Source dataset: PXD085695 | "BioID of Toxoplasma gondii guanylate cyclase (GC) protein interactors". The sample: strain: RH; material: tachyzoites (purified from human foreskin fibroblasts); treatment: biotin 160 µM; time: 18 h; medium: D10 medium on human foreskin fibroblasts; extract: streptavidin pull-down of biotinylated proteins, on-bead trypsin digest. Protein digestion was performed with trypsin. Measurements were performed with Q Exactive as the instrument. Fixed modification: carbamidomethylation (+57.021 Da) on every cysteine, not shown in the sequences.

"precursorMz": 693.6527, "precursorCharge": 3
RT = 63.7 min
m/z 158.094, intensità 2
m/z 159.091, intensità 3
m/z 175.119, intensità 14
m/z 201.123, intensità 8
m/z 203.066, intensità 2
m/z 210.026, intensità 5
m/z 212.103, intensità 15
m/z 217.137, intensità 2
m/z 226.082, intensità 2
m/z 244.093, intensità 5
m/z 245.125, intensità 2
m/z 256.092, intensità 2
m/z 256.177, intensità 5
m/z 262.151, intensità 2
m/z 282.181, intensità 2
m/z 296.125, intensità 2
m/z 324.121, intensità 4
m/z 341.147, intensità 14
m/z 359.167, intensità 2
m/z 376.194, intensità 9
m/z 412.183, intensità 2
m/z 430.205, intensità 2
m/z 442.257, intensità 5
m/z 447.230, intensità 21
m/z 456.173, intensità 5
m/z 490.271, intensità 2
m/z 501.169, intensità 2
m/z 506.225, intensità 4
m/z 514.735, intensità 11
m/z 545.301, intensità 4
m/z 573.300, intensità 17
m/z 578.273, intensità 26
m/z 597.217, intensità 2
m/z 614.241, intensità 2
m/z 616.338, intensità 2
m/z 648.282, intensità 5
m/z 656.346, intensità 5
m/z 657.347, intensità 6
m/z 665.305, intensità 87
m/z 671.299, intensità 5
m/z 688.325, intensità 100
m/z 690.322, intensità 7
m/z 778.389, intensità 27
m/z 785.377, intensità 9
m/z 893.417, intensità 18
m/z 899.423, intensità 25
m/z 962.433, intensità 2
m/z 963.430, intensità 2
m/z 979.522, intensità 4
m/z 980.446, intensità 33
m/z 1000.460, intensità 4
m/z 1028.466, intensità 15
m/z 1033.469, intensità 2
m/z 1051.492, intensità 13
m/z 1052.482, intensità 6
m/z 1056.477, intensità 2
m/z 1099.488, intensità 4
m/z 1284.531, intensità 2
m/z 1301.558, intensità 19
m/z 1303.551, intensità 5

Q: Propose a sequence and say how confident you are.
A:
1) RVWMDPNEASDISMANSR, 0.99

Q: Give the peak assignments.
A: y1 175.119 | y2 262.151 | y3 376.194 | y4 447.230 | y5 578.273 | y6 665.305 | y7 778.389 | y8 893.417 | y9 980.446 | y10 1051.492 | b2 256.177 | b3 442.257 | b4 573.300 | b5 688.325 | b6 785.377 | b7 899.423 | b8 1028.466 | b8++ 514.735 | b11 1301.558 | y1-NH3 158.094 | y2-NH3 245.125 | y3-NH3 359.167 | y4-NH3 430.205 | y6-NH3 648.282 | y9-H2O 962.433 | y9-NH3 963.430 | y10-H2O 1033.469 | b5-NH3 671.299 | b8-NH3++ 506.225 | b11-NH3 1284.531 | a4 545.301 | internal-IS 201.123 | internal-SD 203.066 | internal-PN 212.103 | internal-NE-H2O 226.082 | internal-NE 244.093 | internal-PNE 341.147 | internal-PNEA 412.183 | internal-DPNE 456.173 | internal-PNEASD 614.241 | W immonium 159.091

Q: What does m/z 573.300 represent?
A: m/z 573.300: b4, the first 4 residues (RVWM), charge 1+.